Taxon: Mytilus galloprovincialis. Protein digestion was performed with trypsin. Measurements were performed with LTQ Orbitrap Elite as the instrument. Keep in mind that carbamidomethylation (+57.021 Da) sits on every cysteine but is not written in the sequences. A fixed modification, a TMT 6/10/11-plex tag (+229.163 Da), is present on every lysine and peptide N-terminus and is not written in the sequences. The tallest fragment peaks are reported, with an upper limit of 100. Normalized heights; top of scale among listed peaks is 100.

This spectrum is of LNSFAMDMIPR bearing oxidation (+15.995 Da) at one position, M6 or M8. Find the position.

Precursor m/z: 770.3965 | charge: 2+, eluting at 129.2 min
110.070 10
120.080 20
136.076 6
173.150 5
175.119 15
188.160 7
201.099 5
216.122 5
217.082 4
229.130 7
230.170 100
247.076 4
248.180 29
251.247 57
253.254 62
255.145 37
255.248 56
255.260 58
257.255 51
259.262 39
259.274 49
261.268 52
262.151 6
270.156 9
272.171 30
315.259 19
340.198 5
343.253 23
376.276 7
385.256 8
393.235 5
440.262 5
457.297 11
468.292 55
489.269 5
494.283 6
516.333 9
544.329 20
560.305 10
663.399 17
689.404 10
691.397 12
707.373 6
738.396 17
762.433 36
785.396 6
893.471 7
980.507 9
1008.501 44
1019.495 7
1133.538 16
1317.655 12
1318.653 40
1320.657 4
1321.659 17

Take b(6) at 893.471 and b(7) at 1008.501: this evidence fits M8 and not M6. Answer: M8 (LNSFAMDM(ox)IPR).

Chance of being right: 0.99
Peak assignments:
intact tag	230.170
y(4)-CH4SO	468.292
b(7)	1008.501
y(2)-NH3	255.145
b(5)	762.433
y(2)	272.171
b(1)	343.253
b(3)	544.329
imm. F	120.080
a(1)	315.259
parent-CH4SO 2+	738.396
a(4)	663.399
y(10)-CH4SO	1133.538
y(1)	175.119
b(4)	691.397
b(2)	457.297
a(3)	516.333
a(7)	980.507
y(3)	385.256
b(6)	893.471
y(9)-CH4SO	1019.495
y(7)-CH4SO	785.396